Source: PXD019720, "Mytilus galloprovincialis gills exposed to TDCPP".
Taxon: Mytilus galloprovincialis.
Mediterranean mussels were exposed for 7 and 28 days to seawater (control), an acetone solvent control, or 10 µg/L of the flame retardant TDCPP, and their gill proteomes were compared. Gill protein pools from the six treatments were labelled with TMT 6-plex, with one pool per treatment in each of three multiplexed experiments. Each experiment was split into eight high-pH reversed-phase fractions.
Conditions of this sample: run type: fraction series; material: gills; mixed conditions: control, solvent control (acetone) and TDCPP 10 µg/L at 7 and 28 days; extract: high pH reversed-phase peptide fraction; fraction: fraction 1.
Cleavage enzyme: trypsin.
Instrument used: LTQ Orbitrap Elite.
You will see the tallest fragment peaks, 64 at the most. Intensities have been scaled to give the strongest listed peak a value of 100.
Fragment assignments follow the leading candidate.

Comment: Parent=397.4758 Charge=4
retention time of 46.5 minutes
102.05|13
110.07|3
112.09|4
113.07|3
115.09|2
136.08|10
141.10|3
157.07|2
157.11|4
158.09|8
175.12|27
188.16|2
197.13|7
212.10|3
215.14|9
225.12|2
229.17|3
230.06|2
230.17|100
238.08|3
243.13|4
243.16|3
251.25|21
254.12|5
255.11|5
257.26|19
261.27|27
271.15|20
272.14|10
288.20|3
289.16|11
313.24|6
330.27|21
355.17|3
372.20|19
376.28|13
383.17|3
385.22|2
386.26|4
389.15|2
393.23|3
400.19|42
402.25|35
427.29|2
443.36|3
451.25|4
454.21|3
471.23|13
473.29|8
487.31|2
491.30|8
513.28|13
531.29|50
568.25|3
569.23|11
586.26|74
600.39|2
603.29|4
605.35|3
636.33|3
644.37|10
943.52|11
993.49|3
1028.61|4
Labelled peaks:
| m/z | ion |
|---|---|
| 175.12 | y1 +R |
| 289.16 | y2 +N |
| 402.25 | y3 +L |
| 531.29 | y4 +E |
| 644.37 | y5 +I |
| 271.15 | b2 +RN |
| 400.19 | b3 +E |
| 471.23 | b4 +A |
| 586.26 | b5 +D |
| 943.52 | b6 +K(+229.16) |
| 157.11 | y1-18 |
| 158.09 | y1-17 |
| 272.14 | y2-17 |
| 385.22 | y3-17 |
| 513.28 | y4-18 |
| 254.12 | b2-17 |
| 383.17 | b3-17 |
| 454.21 | b4-17 |
| 568.25 | b5-18 |
| 569.23 | b5-17 |
| 243.16 | a2 |
| 372.20 | a3 |
| 215.14 | int(IE-28) |
| 225.12 | int(IE-18) |
| 243.13 | int(IE) |
| 473.29 | int(DK(+229.16)) |
| 600.39 | int(K(+229.16)IE) |
| 102.05 | immonium E |
| 112.09 | immonium R-17 |
| 230.17 | tag ion |
Sequences that fit: {"RNEADK(+229.16)IELNR": "99%"}
Modifications: a TMT 6/10/11-plex tag on K6 | Formula: C63[13C]4H116N21[15N]O22 | Calculated monoisotopic mass: 1585.8739 Da | Bonds covered: 9 of 10 | Source protein: Rootletin (MGAL_10B030738, A0A8B6DTX0) | Location: 1267-1277 | Measured neutral mass: 1585.874 Da | Order not shown by the fragments: R1-N2